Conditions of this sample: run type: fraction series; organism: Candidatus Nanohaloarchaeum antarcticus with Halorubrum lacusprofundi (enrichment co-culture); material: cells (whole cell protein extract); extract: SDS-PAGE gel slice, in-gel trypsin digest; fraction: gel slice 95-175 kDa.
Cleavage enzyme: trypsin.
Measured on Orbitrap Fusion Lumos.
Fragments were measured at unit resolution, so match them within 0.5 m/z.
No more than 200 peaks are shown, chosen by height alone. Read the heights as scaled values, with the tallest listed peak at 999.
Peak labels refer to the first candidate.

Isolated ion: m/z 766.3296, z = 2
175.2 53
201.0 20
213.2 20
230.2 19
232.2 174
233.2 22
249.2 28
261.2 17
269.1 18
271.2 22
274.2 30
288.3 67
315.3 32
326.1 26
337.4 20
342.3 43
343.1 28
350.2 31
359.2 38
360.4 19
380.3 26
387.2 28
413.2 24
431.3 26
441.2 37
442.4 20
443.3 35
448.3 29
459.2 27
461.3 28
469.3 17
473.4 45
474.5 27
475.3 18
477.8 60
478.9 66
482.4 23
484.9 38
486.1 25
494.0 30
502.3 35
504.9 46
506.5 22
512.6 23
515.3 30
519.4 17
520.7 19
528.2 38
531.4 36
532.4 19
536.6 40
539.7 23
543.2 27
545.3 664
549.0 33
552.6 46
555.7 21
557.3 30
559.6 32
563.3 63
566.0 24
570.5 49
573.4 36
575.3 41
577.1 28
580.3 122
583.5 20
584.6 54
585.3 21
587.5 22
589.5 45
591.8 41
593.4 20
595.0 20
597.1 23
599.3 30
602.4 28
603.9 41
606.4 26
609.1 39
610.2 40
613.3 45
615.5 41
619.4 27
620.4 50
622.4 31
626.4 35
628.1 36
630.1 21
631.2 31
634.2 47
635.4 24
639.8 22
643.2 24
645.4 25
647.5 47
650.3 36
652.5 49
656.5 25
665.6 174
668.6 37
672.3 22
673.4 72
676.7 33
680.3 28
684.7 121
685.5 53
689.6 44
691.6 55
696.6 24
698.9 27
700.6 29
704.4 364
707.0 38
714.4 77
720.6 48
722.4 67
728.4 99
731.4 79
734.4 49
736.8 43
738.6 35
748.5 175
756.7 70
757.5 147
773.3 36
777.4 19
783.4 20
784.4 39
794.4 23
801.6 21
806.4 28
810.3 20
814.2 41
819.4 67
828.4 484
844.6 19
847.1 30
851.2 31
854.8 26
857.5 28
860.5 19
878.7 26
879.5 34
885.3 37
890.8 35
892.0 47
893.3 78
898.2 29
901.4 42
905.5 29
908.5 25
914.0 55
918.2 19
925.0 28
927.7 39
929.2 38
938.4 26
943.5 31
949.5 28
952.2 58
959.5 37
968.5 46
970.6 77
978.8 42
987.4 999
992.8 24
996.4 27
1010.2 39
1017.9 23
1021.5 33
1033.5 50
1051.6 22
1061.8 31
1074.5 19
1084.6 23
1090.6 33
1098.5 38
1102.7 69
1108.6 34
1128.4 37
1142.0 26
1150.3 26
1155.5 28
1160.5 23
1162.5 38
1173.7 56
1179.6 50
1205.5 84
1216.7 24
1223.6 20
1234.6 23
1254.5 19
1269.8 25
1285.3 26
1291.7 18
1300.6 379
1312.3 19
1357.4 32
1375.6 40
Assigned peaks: 232.2 [y2], 342.3 [b3-NH3], 359.2 [b3], 387.2 [y4-NH3], 413.2 [b4-NH3], 528.2 [b5-NH3], 545.3 [b5], 665.6 [y13(2+)], 704.4 [y7], 757.5 [parent-H2O(2+)], 810.3 [b8-H2O], 819.4 [y8], 828.4 [b8], 987.4 [y10], 1128.4 [b11], 1155.5 [y12-H2O], 1300.6 [b13]
Candidate peptides:
1. SDRADPADGGWGDGR | very high
PTMs: none | Molecular formula: C61H90N22O25 | Backbone bonds with an ion: 7 of 14 | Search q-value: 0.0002